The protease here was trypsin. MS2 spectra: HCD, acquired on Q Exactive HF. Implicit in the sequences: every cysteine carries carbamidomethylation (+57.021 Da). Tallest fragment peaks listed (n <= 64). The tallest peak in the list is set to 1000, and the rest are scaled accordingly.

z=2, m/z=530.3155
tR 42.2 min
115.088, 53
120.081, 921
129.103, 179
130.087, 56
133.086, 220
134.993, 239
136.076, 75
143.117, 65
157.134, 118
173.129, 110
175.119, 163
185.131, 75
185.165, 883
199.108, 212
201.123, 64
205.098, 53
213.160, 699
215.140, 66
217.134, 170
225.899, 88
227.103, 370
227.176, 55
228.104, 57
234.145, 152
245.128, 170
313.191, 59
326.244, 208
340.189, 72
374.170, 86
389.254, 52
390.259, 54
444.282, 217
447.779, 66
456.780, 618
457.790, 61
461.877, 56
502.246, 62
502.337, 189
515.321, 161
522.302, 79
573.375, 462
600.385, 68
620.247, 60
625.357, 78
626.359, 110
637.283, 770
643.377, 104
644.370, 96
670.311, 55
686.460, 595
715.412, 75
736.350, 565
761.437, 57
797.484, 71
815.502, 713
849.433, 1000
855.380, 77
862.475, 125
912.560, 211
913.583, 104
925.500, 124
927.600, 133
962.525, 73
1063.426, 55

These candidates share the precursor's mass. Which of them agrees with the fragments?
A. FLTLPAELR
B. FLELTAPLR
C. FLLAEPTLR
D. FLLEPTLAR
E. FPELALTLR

E - FPELALTLR.

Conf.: 99%
Matched peaks: [(120.08, "imm F"), (175.12, "y_1"), (217.13, "a_2"), (245.13, "b_2"), (340.19, "internal PEL"), (374.17, "b_3"), (389.25, "y_3"), (447.78, "y_8-18(2+)"), (456.78, "y_8(2+)"), (502.34, "y_4"), (573.38, "y_5"), (625.36, "internal PELALT"), (686.46, "y_6"), (797.48, "y_7-18"), (815.50, "y_7"), (912.56, "y_8")]